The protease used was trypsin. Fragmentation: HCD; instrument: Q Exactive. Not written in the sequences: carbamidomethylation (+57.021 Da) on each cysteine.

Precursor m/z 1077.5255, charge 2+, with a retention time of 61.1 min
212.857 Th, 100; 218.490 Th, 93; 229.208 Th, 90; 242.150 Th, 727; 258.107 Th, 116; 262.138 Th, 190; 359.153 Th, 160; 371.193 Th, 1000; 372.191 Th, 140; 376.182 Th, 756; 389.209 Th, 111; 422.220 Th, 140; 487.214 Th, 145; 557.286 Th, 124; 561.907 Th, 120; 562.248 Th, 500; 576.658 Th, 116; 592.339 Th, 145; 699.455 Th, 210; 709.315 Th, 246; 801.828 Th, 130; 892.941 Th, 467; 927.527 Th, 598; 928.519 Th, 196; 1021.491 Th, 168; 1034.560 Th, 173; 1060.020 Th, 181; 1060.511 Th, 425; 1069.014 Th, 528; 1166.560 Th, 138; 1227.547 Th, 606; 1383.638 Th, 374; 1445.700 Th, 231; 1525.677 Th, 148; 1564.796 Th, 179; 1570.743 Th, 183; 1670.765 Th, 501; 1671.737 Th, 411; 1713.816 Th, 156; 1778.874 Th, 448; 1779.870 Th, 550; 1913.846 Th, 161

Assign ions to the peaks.
  262.14 y(2) +DK
  376.18 y(3) +N
  562.25 y(5) +GE
  709.32 y(6) +F
  1383.64 y(12)
  1670.77 y(15) +TSV
  242.15 b(2) +IQ
  371.19 b(3) +E
  927.53 b(8)
  1778.87 b(16)
  359.15 y(3)-NH3
  487.21 y(4)-H2O
  1069.01 p-NH3++
  258.11 internal QE
  1779.87 b(16) M+1

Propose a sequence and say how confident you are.
IQEITSVRPYSGNFGENDK (confident, 99%)

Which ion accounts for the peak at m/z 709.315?
The peak at m/z 709.315 belongs to y(6), i.e. the last 6 residues (FGENDK), charge 1+.

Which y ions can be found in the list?
y2, y3, y5, y6, y12 and y15.

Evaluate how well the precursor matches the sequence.
The theoretical m/z is 1077.5267, which gives an error of -1.1 ppm.